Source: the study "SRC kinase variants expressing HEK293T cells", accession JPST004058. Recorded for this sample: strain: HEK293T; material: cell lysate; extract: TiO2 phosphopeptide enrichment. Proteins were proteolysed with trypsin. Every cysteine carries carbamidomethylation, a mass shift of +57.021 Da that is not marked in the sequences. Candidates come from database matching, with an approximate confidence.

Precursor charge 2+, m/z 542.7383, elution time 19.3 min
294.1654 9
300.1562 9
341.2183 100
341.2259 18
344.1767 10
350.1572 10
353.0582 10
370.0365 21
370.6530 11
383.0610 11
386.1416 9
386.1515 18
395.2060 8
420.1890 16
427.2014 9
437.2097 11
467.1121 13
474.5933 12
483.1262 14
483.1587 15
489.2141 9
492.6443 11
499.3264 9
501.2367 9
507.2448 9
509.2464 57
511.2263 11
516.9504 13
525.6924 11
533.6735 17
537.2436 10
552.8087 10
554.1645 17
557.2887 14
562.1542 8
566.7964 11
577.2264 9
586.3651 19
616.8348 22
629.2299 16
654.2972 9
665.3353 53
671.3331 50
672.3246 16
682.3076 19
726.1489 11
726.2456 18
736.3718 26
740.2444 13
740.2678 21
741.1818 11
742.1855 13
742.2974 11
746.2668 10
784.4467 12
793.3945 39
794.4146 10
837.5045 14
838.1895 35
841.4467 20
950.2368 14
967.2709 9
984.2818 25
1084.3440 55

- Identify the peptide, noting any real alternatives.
  Y(+79.97)GINTDPPK [confident, 99%]

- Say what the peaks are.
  [(341.22, "y3"), (386.15, "a3"), (557.29, "y5"), (629.23, "b5"), (654.30, "y6-17"), (671.33, "y6"), (726.25, "b6-18"), (841.45, "y8")]

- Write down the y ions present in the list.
  y3, y5, y6 and y8.

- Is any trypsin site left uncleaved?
  Count: 0.

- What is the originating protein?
  Splicing factor 3B subunit 6 (SF3B6, Q9Y3B4), residues 117 to 125.